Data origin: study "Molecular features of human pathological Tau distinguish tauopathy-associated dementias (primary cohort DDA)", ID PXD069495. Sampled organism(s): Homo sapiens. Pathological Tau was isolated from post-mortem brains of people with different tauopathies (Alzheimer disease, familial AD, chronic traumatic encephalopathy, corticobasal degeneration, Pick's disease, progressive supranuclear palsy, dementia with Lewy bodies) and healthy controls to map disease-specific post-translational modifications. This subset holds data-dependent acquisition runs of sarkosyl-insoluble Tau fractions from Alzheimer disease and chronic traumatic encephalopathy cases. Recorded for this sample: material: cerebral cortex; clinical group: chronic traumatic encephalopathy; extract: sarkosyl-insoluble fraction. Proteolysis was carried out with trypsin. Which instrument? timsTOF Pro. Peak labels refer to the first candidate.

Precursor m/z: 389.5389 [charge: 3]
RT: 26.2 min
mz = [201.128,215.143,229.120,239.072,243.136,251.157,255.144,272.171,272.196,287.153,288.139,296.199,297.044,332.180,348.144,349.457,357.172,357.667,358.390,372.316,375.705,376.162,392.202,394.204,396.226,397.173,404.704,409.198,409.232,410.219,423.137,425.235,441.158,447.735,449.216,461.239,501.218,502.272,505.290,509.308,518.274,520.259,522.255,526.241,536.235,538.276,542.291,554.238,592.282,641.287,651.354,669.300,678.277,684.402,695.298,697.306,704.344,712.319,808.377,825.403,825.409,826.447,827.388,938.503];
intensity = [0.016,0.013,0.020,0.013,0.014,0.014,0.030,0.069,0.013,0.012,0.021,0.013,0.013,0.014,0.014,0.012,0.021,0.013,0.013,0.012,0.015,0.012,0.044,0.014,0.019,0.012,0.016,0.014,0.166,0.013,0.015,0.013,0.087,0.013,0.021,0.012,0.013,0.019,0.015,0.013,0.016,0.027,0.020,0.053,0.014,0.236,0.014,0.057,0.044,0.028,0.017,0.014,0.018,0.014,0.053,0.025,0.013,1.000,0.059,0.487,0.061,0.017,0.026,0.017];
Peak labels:
ion	m/z
y2	272.17
y3	409.23
y4	538.28
y5	712.32
y6	825.40
y7	938.50
b2	229.12
y2-NH3	255.14
y3-NH3	392.20
y4-H2O	520.26
y5-NH3	695.30
y5-NH3++	348.14
y6-NH3	808.38
y7-NH3++	461.24
internal EI	243.14
internal LC[Propionamide]	288.14
internal C[Propionamide]EH	441.16
internal LC[Propionamide]EH	554.24
Match: VEILC[Propionamide]EHPR, probability 99%
Modifications: propionamide on C5
Bond coverage: 6 of 8
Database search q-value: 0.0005
Order not fixed by the main ion series: V1-E2, P8-R9